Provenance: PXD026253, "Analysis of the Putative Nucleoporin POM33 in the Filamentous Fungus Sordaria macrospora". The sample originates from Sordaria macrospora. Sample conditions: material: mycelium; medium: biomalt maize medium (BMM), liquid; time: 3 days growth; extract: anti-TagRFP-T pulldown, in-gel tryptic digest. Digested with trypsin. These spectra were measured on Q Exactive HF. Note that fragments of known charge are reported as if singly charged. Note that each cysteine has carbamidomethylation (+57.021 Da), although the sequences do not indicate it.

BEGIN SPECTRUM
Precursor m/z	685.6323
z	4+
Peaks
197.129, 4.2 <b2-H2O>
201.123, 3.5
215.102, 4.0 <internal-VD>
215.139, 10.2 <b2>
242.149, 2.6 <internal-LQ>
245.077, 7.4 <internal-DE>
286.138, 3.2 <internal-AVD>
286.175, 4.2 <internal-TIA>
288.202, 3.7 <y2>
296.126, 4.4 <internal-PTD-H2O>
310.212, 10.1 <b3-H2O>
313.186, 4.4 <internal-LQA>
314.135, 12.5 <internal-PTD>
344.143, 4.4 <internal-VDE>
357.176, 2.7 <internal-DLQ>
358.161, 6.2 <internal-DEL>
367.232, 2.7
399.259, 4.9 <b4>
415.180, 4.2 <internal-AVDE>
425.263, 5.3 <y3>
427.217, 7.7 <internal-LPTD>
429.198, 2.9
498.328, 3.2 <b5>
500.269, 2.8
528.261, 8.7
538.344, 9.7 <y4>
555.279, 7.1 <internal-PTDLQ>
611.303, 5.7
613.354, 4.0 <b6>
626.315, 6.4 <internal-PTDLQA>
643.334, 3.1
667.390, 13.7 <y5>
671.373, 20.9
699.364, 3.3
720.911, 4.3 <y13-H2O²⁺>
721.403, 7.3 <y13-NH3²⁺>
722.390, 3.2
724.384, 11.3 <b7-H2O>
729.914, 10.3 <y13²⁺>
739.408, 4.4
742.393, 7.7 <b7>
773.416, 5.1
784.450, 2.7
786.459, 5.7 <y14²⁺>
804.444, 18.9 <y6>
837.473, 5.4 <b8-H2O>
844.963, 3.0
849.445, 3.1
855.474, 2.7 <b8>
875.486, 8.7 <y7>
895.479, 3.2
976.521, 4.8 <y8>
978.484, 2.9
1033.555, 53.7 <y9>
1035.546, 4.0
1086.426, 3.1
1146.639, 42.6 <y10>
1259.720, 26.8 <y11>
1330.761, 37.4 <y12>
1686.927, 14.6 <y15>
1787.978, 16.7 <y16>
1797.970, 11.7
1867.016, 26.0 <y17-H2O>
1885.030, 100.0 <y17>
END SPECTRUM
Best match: LTIAVDELPTDLQALLGTAHELHIR - 0.99
Modified residues: none | Chemical formula: C122H203N33O38 | Precursor error: +1.2 ppm | Explained intensity: 85% | Bond coverage: 21 of 24 | Source protein: Protein PBN1 (SMACR_08100, A0A8S8ZMP2) | Protein's organism: Sordaria macrospora | Order not fixed by the main ion series: L1-T2, I3-A4, I24-R25